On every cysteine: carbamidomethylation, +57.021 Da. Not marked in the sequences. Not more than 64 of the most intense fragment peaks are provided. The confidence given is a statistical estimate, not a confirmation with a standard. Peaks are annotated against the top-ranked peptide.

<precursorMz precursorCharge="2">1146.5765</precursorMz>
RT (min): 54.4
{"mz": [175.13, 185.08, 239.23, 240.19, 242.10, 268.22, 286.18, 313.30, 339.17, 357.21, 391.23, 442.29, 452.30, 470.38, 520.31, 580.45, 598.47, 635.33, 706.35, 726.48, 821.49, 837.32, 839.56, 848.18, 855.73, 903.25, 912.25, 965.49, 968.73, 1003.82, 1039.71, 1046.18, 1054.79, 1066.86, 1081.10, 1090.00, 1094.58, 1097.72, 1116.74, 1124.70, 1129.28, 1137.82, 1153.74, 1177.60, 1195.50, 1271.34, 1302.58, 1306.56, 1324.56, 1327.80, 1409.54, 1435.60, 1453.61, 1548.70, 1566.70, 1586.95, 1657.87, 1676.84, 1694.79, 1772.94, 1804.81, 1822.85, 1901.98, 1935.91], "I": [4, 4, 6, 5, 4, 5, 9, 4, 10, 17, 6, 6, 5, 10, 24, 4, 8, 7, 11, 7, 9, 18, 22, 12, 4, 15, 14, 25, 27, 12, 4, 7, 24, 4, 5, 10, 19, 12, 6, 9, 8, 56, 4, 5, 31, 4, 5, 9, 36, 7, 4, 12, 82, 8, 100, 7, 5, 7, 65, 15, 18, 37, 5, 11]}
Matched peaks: y1 = 175.13, b2 = 185.08, b3-H2O = 268.22, b3 = 286.18, b4-H2O = 339.17, b4 = 357.21, y3 = 391.23, a5 = 442.29, b5-H2O = 452.30, b5 = 470.38, y4 = 520.31, b6-H2O = 580.45, y5 = 635.33, y6 = 706.35, b7 = 726.48, b8-H2O = 821.49, y7 = 837.32, b8 = 839.56, y14++ = 848.18, y15++ = 912.25, y8 = 965.49, b9 or y16++ = 968.73, y17++ = 1003.82, y18++ = 1054.79, y19-H2O++ = 1081.10, y19++ = 1090.00, y9 = 1094.58, b10 = 1097.72, precursor-H2O++ = 1137.82, y10-H2O = 1177.60, y10 = 1195.50, y11-H2O = 1306.56, y11 = 1324.56, b12 = 1327.80, y12-H2O = 1435.60, y12 = 1453.61, y13-H2O = 1548.70, y13 = 1566.70, b14 = 1586.95, b15 = 1657.87, y14-H2O = 1676.84, y14 = 1694.79, b16 = 1772.94, y15-H2O = 1804.81, y15 = 1822.85, b17 = 1901.98, y16 = 1935.91
Likeliest peptide: LATALQKLEETEKMADESER
Conf.: almost certain
Modifications: none | Error: +3.0 ppm | Cleavages seen: 18 of 19 | Source protein: Tropomyosin beta chain isoform X1 (TPM2, A0ABM5FUY5) | Neutral mass: 2291.138 Da | Order not fixed by the main ion series: S18-E19

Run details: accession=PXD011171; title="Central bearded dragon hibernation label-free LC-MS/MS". organism=Pogona vitticeps. Digestion protease: trypsin. Acquired on Orbitrap Fusion Lumos. Expect fragment mass errors of up to 0.5 m/z.